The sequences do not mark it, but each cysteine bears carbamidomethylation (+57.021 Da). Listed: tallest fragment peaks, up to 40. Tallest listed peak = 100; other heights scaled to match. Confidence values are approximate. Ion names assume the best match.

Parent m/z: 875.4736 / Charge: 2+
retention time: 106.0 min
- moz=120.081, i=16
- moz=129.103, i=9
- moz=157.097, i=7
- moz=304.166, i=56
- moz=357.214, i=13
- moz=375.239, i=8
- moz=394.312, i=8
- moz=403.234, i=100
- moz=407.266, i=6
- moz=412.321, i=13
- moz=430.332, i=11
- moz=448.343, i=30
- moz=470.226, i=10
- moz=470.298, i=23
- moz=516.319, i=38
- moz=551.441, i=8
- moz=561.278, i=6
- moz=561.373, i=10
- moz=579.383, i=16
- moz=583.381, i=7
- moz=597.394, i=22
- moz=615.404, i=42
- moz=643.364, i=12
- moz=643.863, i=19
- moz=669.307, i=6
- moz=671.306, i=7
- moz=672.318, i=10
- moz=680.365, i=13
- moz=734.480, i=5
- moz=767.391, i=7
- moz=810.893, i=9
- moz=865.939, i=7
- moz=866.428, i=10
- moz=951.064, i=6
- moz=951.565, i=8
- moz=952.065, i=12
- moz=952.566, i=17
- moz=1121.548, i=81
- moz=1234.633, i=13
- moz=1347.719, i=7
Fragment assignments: 680.365 = y6 | 767.391 = y7 +S | 1121.548 = y10 +PEQ | 561.278 = y10++ | 1234.633 = y11 +L | 1347.719 = y12 +L | 157.097 = b1 +(carb)-L | 304.166 = b2 +F | 403.234 = b3 +V | 516.319 = b4 +L | 129.103 = a1 | 375.239 = a3 | 120.081 = immonium F
Interpretation: (carb)-LFVLLPEQSPVSYSK
Confidence: near certain, 99%
PTMs: carbamylation on the N-terminus
Elemental formula: C82H128N18O24
Monoisotopic mass: 1748.9349 Da
Error: -1.3 ppm
Share of listed intensity explained: 51%
Backbone bonds with an ion: 7 of 14
From protein: Ubiquitin carboxyl-terminal hydrolase 47 (USP47, Q96K76)
Precursor neutral mass: 1748.933 Da

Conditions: Derived from Homo sapiens. Recorded for this sample: material: bladder tissue; method: LC-MS/MS, Q Exactive HF. Digestion of the proteins employed trypsin. The spectra were recorded with HCD fragmentation.